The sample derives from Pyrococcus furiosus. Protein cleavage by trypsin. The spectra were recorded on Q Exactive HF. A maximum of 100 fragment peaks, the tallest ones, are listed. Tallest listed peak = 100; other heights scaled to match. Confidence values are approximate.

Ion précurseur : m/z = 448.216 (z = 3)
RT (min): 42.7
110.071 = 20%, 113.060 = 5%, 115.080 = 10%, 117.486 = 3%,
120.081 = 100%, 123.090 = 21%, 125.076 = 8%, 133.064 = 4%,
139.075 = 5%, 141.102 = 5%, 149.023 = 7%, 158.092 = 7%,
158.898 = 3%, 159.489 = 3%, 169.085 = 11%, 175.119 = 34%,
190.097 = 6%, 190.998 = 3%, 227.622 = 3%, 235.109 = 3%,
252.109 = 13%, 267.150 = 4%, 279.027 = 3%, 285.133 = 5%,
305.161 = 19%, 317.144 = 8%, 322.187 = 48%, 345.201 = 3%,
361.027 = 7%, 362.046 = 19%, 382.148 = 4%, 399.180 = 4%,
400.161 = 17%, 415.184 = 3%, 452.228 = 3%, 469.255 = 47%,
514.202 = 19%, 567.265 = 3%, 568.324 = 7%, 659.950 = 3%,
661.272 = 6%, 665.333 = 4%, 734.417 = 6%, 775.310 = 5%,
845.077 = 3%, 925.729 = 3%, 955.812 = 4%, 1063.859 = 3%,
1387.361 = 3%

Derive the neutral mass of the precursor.
1341.626 Da, from (m/z − 1.00728) × 3.

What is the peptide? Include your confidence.
DFHNFNVFFR (confidence 0.99)

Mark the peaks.
110.07 immonium H
120.08 immonium F
158.09 y1-NH3
175.12 y1
235.11 a2
252.11 internal HN
285.13 internal FH
305.16 y2-NH3
322.19 y2
382.15 b3-H2O
399.18 internal FHN
400.16 b3
452.23 y3-NH3
469.26 y3
514.20 b4
568.32 y4
661.27 b5
665.33 y5-NH3
775.31 b6

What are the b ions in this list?
b3, b4, b5 and b6.

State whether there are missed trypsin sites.
The peptide contains none.

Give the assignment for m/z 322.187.
At m/z 322.187: y2, corresponding to the last 2 residues (FR), charge 1+.